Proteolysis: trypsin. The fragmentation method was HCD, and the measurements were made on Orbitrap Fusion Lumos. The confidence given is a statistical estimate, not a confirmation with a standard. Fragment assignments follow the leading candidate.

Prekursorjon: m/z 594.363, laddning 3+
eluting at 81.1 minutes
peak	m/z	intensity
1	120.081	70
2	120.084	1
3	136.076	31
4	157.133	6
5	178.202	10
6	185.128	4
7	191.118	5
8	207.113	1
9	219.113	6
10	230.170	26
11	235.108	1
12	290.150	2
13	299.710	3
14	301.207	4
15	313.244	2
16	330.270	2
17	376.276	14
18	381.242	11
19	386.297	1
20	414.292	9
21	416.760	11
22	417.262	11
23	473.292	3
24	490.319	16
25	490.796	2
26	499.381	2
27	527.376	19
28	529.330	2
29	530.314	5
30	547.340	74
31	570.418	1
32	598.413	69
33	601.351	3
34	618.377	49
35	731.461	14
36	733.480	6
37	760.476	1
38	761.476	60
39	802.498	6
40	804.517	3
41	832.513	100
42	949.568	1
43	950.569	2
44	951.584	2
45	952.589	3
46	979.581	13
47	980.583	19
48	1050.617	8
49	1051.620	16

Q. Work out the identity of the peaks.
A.
376.276,y1 +K(+229.16)
490.319,y2 +N
547.340,y3 +G
618.377,y4 +A
731.461,y5 +L
802.498,y6 +A
949.568,y7 +F
301.207,b1 +(+229.16)-A
414.292,b2 +L
527.376,b3 +L
598.413,b4 +A
761.476,b5 +Y
832.513,b6 +A
979.581,b7 +F
1050.617,b8 +A
473.292,y2-NH3
529.330,y3-H2O
530.314,y3-NH3
601.351,y4-NH3
386.297,a2
499.381,a3
570.418,a4
733.480,a5
804.517,a6
951.584,a7
157.133,int(LA-CO)
185.128,int(LA)
191.118,int(AF-CO)
207.113,int(AY-CO)
219.113,int(AF)
235.108,int(AY)
290.150,int(AFA)
120.081,immonium F
136.076,immonium Y
230.170,tag ion
950.569,y7 isotope

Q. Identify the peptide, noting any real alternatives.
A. (+229.16)-ALLAYAFALAGNK(+229.16) (very high)

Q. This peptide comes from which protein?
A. Pregnancy zone protein (Pzp, Q61838), residues 1160 to 1172.

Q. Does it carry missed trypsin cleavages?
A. There are none.